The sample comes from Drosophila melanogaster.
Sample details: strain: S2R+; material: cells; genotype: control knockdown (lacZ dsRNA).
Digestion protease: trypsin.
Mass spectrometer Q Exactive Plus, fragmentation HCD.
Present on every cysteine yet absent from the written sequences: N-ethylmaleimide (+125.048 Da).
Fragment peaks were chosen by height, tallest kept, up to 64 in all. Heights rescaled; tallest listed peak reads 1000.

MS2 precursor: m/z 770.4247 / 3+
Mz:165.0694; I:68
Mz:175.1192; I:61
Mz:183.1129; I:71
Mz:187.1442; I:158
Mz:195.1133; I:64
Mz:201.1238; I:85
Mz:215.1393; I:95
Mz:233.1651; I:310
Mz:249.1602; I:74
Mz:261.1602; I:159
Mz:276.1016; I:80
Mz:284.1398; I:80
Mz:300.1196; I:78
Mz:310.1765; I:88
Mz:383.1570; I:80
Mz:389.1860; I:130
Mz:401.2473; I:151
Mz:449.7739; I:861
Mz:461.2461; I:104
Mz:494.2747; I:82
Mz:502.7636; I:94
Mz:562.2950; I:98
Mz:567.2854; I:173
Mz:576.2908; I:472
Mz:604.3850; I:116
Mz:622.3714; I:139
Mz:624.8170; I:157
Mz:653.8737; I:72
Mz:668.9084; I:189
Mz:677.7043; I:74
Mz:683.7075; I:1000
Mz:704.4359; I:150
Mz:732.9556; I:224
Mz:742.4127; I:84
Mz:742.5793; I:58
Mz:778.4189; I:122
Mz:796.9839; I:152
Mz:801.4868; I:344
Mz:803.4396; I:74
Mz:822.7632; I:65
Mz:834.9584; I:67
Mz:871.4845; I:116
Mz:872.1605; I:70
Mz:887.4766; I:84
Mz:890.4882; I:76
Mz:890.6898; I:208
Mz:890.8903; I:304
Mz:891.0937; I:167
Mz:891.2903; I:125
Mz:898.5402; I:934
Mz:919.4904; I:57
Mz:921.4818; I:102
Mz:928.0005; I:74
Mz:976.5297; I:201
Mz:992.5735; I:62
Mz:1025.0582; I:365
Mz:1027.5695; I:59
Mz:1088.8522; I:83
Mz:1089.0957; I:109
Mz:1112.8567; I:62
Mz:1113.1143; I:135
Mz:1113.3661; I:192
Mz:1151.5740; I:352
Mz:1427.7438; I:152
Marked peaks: 233.1651 -> a2, 261.1602 -> b2, 300.1196 -> internal PSD, 310.1765 -> y2, 401.2473 -> y7++, 449.7739 -> y8++, 494.2747 -> internal PPWI, 622.3714 -> internal PPWIK, 683.7075 -> y18+++, 704.4359 -> y6, 778.4189 -> y14++, 801.4868 -> y7, 834.9584 -> y15++, 898.5402 -> y8, 919.4904 -> y16-NH3++, 928.0005 -> y16++, 976.5297 -> y17++, 1025.0582 -> y18++, 1427.7438 -> y13
Match: LFPPWIKPSDTEPPPLLAYK
Match confidence: 0.99
Competing matches: none in contention
Formula: C114H169N23O28
Bond coverage: 10 of 19
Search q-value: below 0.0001
Species: Drosophila melanogaster